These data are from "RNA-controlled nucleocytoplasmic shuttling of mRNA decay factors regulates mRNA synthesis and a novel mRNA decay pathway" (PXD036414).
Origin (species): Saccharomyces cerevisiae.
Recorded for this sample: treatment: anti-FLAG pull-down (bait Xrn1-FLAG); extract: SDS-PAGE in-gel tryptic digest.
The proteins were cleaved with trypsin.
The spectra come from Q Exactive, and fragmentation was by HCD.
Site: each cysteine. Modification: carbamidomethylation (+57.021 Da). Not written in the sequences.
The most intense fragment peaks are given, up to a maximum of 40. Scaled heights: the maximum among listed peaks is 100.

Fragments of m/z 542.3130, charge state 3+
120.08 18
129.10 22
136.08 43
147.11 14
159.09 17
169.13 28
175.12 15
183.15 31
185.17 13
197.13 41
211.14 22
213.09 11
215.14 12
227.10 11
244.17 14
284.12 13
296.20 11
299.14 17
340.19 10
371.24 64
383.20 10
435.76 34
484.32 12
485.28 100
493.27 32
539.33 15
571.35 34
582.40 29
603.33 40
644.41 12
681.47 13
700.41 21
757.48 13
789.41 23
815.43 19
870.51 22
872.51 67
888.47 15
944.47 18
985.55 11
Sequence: KLINLVEDESLPVR (very high)
Monoisotopic mass: 1623.9196 Da
Protein: Sister chromatid cohesion protein PDS5 (PDS5, Q04264)
Residues: 944-957
Precursor neutral mass: 1623.917 Da
Termini: one end was not made by the enzyme
Stretches of unproven order: K1-L5, D8-E9, P12-V13
Annotation:
169.13 → b3-18(2+)
175.12 → y1
371.24 → y3
484.32 → y4
571.35 → y5
582.40 → b5
681.47 → b6
815.43 → y7
944.47 → y8